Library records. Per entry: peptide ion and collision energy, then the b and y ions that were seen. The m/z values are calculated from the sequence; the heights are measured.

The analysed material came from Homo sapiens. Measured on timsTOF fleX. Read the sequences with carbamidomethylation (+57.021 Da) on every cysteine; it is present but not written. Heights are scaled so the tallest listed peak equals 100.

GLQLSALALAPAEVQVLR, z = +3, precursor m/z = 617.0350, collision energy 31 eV
1095.652 [6.8](y10) 982.568 [64.2](y9)
938.567 [58.1](b10) 911.531 [100.0](y8)
867.530 [23.0](b9) 814.478 [31.8](y7)
754.446 [25.7](b8) 743.441 [58.8](y6)
614.398 [26.3](y5) 515.330 [69.6](y4)
499.287 [59.5](b5) 491.788 [47.3](y9²⁺)
456.269 [58.1](y8²⁺) 299.171 [45.9](b3)

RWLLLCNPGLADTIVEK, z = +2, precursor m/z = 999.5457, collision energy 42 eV
1409.736 [48.8](b12) 1156.621 [28.6](y11)
1110.588 [27.4](b9) 1053.566 [16.7](b8)
1042.578 [46.4](y10) 682.440 [54.8](b5)
589.356 [100.0](y5)

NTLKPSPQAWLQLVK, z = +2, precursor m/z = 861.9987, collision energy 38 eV
1477.816 [65.2](b13) 1266.720 [62.5](y11)
1082.636 [17.9](y9) 937.510 [38.4](b9)
786.487 [50.9](y6) 738.414 [41.1](b7)
641.362 [75.9](b6) 457.277 [70.6](b4)
359.265 [54.4](y3) 329.182 [100.0](b3)
246.181 [53.6](y2)